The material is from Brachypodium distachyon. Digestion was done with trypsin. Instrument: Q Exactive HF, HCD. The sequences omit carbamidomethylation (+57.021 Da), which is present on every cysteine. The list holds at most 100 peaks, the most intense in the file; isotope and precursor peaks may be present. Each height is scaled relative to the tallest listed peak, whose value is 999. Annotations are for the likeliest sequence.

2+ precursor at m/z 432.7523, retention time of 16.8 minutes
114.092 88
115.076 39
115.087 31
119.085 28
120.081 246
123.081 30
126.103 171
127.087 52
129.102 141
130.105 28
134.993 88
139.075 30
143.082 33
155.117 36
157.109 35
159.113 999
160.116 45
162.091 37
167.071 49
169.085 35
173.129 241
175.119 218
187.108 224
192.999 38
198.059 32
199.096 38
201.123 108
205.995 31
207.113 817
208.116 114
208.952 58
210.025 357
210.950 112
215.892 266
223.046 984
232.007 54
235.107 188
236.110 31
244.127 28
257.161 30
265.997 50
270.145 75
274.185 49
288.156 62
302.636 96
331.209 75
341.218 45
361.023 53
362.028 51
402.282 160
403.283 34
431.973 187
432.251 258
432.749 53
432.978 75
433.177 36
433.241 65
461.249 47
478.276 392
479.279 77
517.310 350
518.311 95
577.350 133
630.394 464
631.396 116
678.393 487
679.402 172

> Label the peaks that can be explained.
- immonium F, 120.08
- y1-H2O, 157.11
- a2, 159.11
- a2 M+1, 160.12
- y1, 175.12
- b2, 187.11
- y2-NH3, 257.16
- b3-H2O, 270.15
- y2, 274.19
- b3, 288.16
- y3, 331.21
- parent++, 432.75
- y4-NH3, 461.25
- y4, 478.28
- y4 M+1, 479.28
- y5, 577.35
- y6, 678.39
- y6 M+1, 679.40

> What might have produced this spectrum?
SVTVFGVR
How sure: 0.99
Competing matches: none in contention